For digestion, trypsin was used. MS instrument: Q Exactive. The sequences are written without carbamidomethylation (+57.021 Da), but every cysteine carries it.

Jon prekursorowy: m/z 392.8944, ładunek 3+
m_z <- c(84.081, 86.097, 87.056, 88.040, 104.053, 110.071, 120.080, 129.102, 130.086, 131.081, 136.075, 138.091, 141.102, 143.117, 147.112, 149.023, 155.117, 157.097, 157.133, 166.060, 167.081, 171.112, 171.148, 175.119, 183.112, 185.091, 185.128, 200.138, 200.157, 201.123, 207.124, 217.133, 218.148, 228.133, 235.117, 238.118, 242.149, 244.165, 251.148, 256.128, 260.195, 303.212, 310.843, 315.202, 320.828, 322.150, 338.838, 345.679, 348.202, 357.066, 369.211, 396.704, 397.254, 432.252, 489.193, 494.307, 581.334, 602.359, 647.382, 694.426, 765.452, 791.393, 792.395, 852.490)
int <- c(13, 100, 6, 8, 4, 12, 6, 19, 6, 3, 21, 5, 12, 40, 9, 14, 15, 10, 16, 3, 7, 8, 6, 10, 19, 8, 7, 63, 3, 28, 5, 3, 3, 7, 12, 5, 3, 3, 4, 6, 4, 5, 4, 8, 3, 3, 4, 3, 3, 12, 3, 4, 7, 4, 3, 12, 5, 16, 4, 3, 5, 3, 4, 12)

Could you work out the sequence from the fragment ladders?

Precursor: m/z 392.8944; charge: 3+; neutral mass: 1175.661 Da.

Start at 19.018 (water plus a proton) and follow the y series from the C-terminus:
y1 147.112: +128.094 = K
y2 260.195: +113.083 = L/I
y3 397.254: +137.059 = H
y4 494.307: +97.053 = P
y5 581.334: +87.027 = S
y6 694.426: +113.092 = L/I
y7 765.452: +71.026 = A
y8 852.490: +87.038 = S
Last y ion to MH+: 324.18 = a stretch of undetermined residues

Together the steps give [gap 324.18]SALSPHLK, with each open stretch written as its mass. Leu and Ile weigh the same, so both are written L.

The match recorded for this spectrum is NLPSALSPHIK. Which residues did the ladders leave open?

324.18 Da is NLP, whose residues add up to 324.180.
Whole peptide: calculated 1175.666 Da, measured 1175.661.

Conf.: confident
Interpreted peaks: 84.081 is K-NH3 immonium, 86.097 is L/I immonium, 87.056 is a1, 110.071 is H immonium, 129.102 is y1-H2O, 130.086 is y1-NH3, 147.112 is y1, 200.138 is a2, 228.133 is b2, 238.118 is int(PSA-H2O), 256.128 is int(PSA), 260.195 is y2, 322.150 is int(SPH), 348.202 is int(PHI), 369.211 is int(LPSA), 397.254 is y3, 494.307 is y4, 581.334 is y5, 694.426 is y6, 765.452 is y7, 852.490 is y8